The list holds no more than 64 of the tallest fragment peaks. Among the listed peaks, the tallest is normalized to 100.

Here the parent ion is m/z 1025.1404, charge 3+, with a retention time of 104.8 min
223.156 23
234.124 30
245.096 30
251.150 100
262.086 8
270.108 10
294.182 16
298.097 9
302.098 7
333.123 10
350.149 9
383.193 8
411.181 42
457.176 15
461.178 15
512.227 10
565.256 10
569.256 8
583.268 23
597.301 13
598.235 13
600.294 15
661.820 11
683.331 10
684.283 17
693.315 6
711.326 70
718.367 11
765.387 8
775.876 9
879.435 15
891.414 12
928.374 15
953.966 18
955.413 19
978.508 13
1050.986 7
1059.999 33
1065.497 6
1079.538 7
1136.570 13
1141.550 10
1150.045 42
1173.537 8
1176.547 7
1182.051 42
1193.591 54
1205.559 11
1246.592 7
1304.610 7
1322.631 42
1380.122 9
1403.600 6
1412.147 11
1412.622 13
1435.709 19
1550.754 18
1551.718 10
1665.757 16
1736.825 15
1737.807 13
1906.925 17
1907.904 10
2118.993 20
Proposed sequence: LHC[Carbamidomethyl]TAQPM[Oxidation]PDGLADDIEGGTVNARDEFK
Confidence: 99%
PTMs: carbamidomethylation on C3 and oxidation on M8
Precursor error: +2.5 ppm
Explained intensity: 83%
Cleavages seen: 19 of 27
Observed mass: 3072.399 Da
Interpreted peaks:
294.182	y2
765.387	y6
383.193	y6++
879.435	y7
978.508	y8
1079.538	y9
1136.570	y10
1193.591	y11
597.301	y11++
1322.631	y12
661.820	y12++
1435.709	y13
718.367	y13++
1550.754	y14
775.876	y14++
1665.757	y15
1736.825	y16
1906.925	y18
953.966	y18++
2118.993	y20
1059.999	y20++
1182.051	y22++
1412.147	y26++
251.150	b2
411.181	b3
512.227	b4
583.268	b5
711.326	b6
955.413	b8
1176.547	y11-NH3
1304.610	y12-H2O
1050.986	y20-H2O++
1150.045	y22-CH4SO++
1173.537	y22-NH3++
1403.600	y26-NH3++
565.256	b5-H2O
693.315	b6-H2O
891.414	b8-CH4SO
223.156	a2
683.331	a6
245.096	int(PM[Oxidation])
262.086	int(C[Carbamidomethyl]T)
270.108	int(PDG)
298.097	int(HC[Carbamidomethyl])
302.098	int(ADD)
333.123	int(C[Carbamidomethyl]TA)
457.176	int(PM[Oxidation]PD)
461.178	int(C[Carbamidomethyl]TAQ)
569.256	int(PDGLAD)

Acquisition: The study covers Caenorhabditis elegans and Homo sapiens. Proteins were subjected to digestion with trypsin. These are HCD spectra acquired on Q Exactive HF.